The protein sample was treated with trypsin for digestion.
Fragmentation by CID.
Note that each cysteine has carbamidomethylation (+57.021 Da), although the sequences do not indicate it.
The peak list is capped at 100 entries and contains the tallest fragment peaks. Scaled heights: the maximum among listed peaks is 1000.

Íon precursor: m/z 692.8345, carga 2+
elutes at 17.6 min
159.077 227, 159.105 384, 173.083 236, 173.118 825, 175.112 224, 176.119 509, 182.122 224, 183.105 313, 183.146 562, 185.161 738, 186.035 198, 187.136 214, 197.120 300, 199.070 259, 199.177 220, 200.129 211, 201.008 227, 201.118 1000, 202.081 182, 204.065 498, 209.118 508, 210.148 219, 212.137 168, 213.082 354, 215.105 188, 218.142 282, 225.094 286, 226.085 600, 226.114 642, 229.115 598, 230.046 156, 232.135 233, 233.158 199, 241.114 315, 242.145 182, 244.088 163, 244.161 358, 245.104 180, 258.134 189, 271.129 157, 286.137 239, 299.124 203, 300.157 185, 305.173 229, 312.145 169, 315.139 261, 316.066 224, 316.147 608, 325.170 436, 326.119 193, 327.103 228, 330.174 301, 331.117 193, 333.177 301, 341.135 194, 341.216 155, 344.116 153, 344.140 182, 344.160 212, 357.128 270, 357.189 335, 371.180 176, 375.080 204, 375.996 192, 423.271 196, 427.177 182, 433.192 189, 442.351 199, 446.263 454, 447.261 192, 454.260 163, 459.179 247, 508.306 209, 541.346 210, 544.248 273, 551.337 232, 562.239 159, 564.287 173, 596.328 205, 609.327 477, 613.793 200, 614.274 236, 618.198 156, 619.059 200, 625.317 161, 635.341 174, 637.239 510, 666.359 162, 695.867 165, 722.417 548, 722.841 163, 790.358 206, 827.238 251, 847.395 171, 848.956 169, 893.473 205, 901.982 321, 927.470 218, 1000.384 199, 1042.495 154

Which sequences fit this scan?
LDDDGFLYITGR
Certainty: confident

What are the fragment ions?
a2 at 201.118, a3 at 316.147, b2 at 229.115, y6 at 722.417, y5 at 609.327, y4 at 446.263, y3 at 333.177, b4 at 459.179, y2 at 232.135, y1 at 175.112, b3-18 at 326.119, y4 M+1 at 447.261, y2-17 at 215.105, b3 at 344.140

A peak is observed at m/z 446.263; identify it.
It is y4 at m/z 446.263: the last 4 residues (ITGR), charge 1+.

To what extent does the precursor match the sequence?
Against the calculated m/z of 692.8408, the error is -9.1 ppm.

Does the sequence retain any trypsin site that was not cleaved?
There are none.

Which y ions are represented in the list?
y1, y2, y3, y4, y5 and y6.